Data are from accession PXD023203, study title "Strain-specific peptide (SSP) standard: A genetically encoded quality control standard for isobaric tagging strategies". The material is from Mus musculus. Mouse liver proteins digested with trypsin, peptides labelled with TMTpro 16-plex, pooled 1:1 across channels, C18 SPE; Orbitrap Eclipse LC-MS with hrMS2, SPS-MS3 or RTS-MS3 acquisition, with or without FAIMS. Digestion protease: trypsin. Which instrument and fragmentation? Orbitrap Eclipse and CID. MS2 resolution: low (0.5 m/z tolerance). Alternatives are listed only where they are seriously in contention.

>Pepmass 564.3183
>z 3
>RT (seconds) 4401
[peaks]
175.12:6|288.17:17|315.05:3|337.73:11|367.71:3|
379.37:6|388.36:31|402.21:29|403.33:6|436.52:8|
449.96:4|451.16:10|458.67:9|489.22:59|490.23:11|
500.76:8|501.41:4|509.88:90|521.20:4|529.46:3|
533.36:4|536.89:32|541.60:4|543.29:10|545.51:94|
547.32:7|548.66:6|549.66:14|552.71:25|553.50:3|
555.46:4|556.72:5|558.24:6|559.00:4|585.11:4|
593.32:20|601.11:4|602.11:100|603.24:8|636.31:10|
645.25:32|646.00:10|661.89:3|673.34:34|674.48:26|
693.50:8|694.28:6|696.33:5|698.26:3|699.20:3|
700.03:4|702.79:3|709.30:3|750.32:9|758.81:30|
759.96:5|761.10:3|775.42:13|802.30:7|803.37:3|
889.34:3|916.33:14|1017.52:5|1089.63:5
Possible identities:
* [TMTpro]-AGQITNEALSNIR (99%)
Calculated monoisotopic mass: 1689.9334 Da
Precursor error: -0.2 ppm
Organism: Mus musculus
Neutral mass: 1689.933 Da
Residues the ladder does not order: A1-I4
Labelled peaks: 175.12: y1, 288.17: y2, 388.36: b5 2+, 402.21: y3, 403.33: y3 13C, 458.67: y8 2+, 489.22: y4, 490.23: y4 13C, 509.88: b7 2+, 533.36: a3, 543.29: b3-H2O, 545.51: b8 2+, 593.32: b9-H2O 2+ or b9-NH3 2+, 602.11: b9 2+, 636.31: b10-H2O 2+, 645.25: b10 2+, 673.34: y6, 693.50: b11-H2O 2+, 750.32: b12-H2O 2+ or b12-NH3 2+, 758.81: b12 2+, 775.42: b5, 802.30: y7, 803.37: y7 13C, 889.34: b6, 916.33: y8, 1017.52: y9, 1089.63: b8